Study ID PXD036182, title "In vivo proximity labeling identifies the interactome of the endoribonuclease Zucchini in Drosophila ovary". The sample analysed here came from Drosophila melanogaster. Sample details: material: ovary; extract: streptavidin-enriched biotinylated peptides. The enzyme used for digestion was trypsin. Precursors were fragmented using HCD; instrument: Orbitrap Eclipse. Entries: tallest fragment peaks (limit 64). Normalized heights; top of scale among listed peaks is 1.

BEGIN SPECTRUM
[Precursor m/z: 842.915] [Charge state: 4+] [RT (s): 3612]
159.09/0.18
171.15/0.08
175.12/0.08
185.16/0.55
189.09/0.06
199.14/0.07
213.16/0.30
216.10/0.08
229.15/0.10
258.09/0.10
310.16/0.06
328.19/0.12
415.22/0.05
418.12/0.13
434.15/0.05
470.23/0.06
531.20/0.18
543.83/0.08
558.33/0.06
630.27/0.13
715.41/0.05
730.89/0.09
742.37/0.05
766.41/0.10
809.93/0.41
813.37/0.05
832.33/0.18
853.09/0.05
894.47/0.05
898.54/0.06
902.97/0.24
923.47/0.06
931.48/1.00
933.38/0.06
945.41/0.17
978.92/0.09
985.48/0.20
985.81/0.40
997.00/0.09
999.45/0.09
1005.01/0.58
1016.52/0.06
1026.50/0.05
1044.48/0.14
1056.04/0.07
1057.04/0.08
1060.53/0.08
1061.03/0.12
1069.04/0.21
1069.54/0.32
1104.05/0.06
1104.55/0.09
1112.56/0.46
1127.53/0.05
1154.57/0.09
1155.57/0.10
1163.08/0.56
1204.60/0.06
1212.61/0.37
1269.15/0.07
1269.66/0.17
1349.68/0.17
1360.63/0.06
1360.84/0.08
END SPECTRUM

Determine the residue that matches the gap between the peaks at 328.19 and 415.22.
Observed difference: 87.03. Matching residue: serine (S). Residue mass: 87.03.

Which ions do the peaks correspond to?
159.09,W immonium
175.12,y1+
185.16,a2+
189.09,internal-TS
213.16,b2+
216.10,internal-SQ
258.09,internal-PC[Carbamidomethyl]
328.19,b3+
415.22,b4+
418.12,internal-PC[Carbamidomethyl]C[Carbamidomethyl]
434.15,internal-C[Carbamidomethyl]C[Carbamidomethyl]I
531.20,internal-PC[Carbamidomethyl]C[Carbamidomethyl]I
543.83,y9++
558.33,y5+
630.27,internal-PC[Carbamidomethyl]C[Carbamidomethyl]IV
730.89,y12++
766.41,y13++
809.93,y14++
832.33,b7+
902.97,y15++
931.48,y16++
945.41,b8+
985.48,y25+++
985.81,y25+++ M+1
1005.01,y17++
1044.48,b9+
1060.53,y18-NH3++
1061.03,y18-NH3++ M+1
1069.04,y18++
1069.54,y18++ M+1
1104.05,y19-NH3++
1104.55,y19-NH3++ M+1
1112.56,y19++
1127.53,b10-H2O+
1154.57,y20-NH3++
1163.08,y20++
1212.61,y21++
1269.15,y22++
1269.66,y22++ M+1

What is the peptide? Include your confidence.
LVDSPC[Carbamidomethyl]C[Carbamidomethyl]IVTSQFGWSANMERIMKAQALR, 0.99

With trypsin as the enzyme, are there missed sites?
After R21 and K24; 2 in total.